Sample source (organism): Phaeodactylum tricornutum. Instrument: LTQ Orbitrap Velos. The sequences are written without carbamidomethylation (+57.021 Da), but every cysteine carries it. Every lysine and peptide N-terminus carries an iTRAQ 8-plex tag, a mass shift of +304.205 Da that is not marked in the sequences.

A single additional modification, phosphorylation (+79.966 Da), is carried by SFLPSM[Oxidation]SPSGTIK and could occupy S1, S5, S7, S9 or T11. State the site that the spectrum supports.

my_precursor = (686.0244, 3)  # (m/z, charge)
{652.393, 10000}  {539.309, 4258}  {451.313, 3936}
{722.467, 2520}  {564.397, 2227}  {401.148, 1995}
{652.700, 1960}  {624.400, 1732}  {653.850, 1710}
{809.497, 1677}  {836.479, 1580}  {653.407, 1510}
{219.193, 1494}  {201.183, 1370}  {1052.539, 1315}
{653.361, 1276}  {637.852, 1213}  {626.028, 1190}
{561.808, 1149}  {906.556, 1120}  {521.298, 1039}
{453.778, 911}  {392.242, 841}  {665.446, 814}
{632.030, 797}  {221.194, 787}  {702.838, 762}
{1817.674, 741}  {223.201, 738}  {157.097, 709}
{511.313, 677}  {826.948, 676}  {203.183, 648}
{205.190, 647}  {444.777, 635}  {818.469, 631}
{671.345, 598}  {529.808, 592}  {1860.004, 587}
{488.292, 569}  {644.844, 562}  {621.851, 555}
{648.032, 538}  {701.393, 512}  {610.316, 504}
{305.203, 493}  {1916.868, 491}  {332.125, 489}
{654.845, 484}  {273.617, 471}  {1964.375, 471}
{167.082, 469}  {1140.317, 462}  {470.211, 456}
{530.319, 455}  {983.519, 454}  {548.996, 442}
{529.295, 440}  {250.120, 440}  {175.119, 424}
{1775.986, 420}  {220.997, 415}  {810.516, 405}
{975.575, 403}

The modification sits at S7, so the peptide is SFLPSM[Oxidation]S[Phospho]PSGTIK. b5 at 836.479 and b6 at 983.519 can be explained by S7 but not by S5. Agreement with y6++ at 453.778, y5 at 809.497 and y6 at 906.556 is found for S7 but not for S9. The observation of y4 at 722.467, y5 at 809.497 and y6 at 906.556 is consistent with S7 and inconsistent with T11.

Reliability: confident, 99%
Interpreted peaks: PSM[Oxidation] internal (332.125), b1 (392.242), y6-H2O++ (444.777), y1 (451.313), y6++ (453.778), y7-H3PO4++ (488.292), a2 (511.313), b2-H2O (521.298), b2 (539.309), y8-H3PO4++ (561.808), y2 (564.397), a3 (624.400), b3 (652.393), parent-H3PO4+++ (653.361), b3 isotope (653.407), y10-H3PO4++ (653.850), y3 (665.446), y10++ (702.838), y4 (722.467), y5 (809.497), b5-H2O (818.469), b5 (836.479), y6 (906.556), y7-H3PO4 (975.575), b6 (983.519), b7-H3PO4 (1052.539)